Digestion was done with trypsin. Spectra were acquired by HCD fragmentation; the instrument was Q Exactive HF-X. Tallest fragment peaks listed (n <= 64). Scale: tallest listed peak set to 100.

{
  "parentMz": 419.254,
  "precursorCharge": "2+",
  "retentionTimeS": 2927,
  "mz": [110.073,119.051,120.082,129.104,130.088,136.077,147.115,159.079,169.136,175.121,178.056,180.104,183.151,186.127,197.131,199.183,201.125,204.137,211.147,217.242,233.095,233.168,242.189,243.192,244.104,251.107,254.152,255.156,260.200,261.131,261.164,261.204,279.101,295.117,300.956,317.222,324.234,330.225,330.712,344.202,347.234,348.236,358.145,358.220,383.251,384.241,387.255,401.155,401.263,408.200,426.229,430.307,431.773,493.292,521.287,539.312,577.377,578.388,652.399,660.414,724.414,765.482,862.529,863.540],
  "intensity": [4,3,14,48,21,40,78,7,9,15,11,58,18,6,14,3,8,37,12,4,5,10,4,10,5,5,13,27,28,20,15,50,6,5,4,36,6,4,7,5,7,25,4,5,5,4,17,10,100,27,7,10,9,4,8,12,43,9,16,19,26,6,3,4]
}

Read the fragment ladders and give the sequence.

Precursor: m/z 419.254; charge: 2+; neutral mass: 836.493 Da.

y ions: C-terminus first, starting mass water plus a proton (19.018):
y1 147.115: +128.097 = K
y2 204.137: +57.022 = G
y3 317.222: +113.085 = L/I
y4 430.307: +113.085 = L/I
y5 577.377: +147.070 = F
y6 724.414: +147.037 = M(+15.99)
From: last y ion; to: whole peptide (MH+); difference: 113.09 = L/I

Starting from a proton (1.007), the b series reads from the N-terminus:
b2 261.131: +260.124 = maybe L/I + M(+15.99), or P + Y; order not shown
b3 408.200: +147.069 = F
b4 521.287: +113.087 = L/I
Subtracting water and the last b ion from MH+: 298.20 = a gap, not read here

Peptide: IM(+15.99)FIIGK | calculated mass: 836.483 Da. Caveat: nothing in these steps tells L from I.

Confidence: 99%
Fragment assignments:
ion	m/z
imm(F)	120.08
y1-H2O	129.10
y1-NH3	130.09
y1	147.12
y2-H2O	186.13
b2-CH4SO	197.13
y2	204.14
b2	261.13
y3	317.22
b3-CH4SO	344.20
p-CH4SO++	387.26
b3	408.20
y4	430.31
a4	493.29
b4	521.29
y5	577.38
y6-CH4SO	660.41
y6	724.41